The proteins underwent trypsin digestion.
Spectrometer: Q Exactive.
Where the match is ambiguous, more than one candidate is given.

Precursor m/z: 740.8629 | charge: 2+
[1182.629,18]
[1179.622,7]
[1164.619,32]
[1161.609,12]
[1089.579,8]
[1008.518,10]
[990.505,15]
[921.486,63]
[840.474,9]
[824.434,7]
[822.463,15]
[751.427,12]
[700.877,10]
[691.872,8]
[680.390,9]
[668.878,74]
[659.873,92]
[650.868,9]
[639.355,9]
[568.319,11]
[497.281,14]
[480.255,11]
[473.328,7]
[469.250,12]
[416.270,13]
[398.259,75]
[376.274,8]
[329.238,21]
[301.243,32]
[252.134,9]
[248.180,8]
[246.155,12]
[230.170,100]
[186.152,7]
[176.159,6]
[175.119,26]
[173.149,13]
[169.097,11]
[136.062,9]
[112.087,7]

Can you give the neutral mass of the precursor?
Take the m/z, subtract 1.00728, multiply what remains by 2, and you get 1479.711 Da.

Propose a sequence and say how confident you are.
1. [TMT6plex]-VS[Phospho]PGQAAPAM[Oxidation]AR (99%)

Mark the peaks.
- 112.087: imm(R-NH3)
- 175.119: y1
- 230.170: intact tag
- 246.155: y2
- 301.243: a1
- 329.238: b1
- 398.259: b2-H3PO4
- 497.281: y5-CH4SO
- 568.319: y6-CH4SO
- 639.355: y7-CH4SO
- 680.390: b5-H3PO4
- 691.872: parent-H3PO4²⁺
- 751.427: b6-H3PO4
- 822.463: b7-H3PO4
- 824.434: y9-CH4SO
- 921.486: y10-CH4SO

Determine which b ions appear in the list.
b1.

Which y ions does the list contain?
y1 and y2.

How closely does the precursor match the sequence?
The calculated value is m/z 740.8627, and the resulting error is +0.3 ppm.